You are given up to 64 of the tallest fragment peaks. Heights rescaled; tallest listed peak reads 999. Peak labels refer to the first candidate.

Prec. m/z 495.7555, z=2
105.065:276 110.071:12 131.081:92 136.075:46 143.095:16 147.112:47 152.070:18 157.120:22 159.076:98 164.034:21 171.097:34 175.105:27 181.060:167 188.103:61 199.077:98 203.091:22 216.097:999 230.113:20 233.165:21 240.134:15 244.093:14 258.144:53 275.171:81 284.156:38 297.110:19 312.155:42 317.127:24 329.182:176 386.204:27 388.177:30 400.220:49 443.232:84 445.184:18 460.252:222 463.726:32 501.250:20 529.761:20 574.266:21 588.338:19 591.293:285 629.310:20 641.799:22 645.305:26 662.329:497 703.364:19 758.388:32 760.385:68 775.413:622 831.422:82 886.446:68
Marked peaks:
y1 +K	147.112
y2 +Q	275.171
y4 +GQ	460.252
y5 +M	591.293
y6 +A	662.329
y7 +L	775.413
b2 +SQ	216.097
b3 +L	329.182
b4 +A	400.220
y2-NH3	258.144
y3-NH3	386.204
y5-NH3	574.266
y6-NH3	645.305
y7-NH3	758.388
y8-NH3	886.446
b3-NH3	312.155
a2	188.103
internal MGQ	317.127
internal MGQQ	445.184
Rank 1: SQLAMGQQK
Reliability: very high
Modifications: none
Formula: C40H71N13O14S
Calculated monoisotopic mass: 989.4964 Da
Mass error: +0.0 ppm
Residues whose order the peaks leave open: S1-Q2, G6-Q7

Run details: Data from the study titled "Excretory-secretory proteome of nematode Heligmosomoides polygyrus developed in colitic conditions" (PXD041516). The sample originates from Heligmosomoides polygyrus bakeri. The sample: material: excretory-secretory products; time: L4 stage (6 days post infection). The protein sample was treated with trypsin for digestion. The instrument used was LTQ Orbitrap Elite.